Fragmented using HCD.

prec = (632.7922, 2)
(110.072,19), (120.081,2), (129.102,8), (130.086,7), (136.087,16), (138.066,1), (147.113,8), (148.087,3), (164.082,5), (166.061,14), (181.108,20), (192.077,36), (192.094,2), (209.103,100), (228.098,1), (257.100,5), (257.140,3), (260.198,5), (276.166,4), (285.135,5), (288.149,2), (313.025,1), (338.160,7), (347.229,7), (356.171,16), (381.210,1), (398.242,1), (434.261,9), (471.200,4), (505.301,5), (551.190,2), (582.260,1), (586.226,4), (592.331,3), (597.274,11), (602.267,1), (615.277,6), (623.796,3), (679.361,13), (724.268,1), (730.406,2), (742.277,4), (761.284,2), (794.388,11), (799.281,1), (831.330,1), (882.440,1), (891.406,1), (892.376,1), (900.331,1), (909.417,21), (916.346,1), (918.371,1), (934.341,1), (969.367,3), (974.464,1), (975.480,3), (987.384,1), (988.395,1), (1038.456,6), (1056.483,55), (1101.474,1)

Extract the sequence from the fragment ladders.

Given a precursor m/z of 632.7922 and a charge of 2+, the neutral mass equals 1263.570 Da.

y series, read from the C-terminus, beginning at water plus a proton (19.018):
y1 147.113: +128.095 = K
y2 260.198: +113.085 = L/I
y3 347.229: +87.031 = S
y4 434.261: +87.032 = S
y5 505.301: +71.040 = A
y6 592.331: +87.030 = S
y7 679.361: +87.030 = S
y8 794.388: +115.027 = D
y9 909.417: +115.029 = D
y10 1056.483: +147.066 = F
From the last y ion to the intact peptide (MH+): 208.09 = possibly A + H

b ladder as read from the N-terminus, with a proton (1.007) as the base:
b2 209.103: +208.096 = possibly A + H
b3 356.171: +147.068 = F
b4 471.200: +115.029 = D
b5 586.226: +115.026 = D
b(n) 831.330: +245.104 = residues left unassigned
b(n) 918.371: +87.041 = S
Last b -> MH+ - H2O (whole peptide): 328.20 = residues left unassigned

The steps fix <208.096>FDDSSASSLK, where a mass stands for residues that they leave open. L stands for leucine or isoleucine, which have the same mass.

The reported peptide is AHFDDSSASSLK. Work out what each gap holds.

- AH: calculated 208.096, observed 208.096
Peptide mass: 1263.573 Da (calculated).

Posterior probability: 99%
Interpreted peaks:
209.103 b2
1056.483 y10
909.417 y9
181.108 a2
110.072 H immonium
356.171 b3
679.361 y7
597.274 y11(2+)
794.388 y8
434.261 y4
147.113 y1
129.102 y1-H2O
338.160 b3-H2O
347.229 y3
130.086 y1-NH3
505.301 y5
285.135 internal HF
260.198 y2
586.226 b5
742.277 b7-H2O
471.200 b4
257.140 internal HF-CO
592.331 y6
623.796 precursor-H2O(2+)
120.081 F immonium
988.395 b10-H2O iso1
891.406 y9-H2O
831.330 b8
987.384 b10-H2O
918.371 b9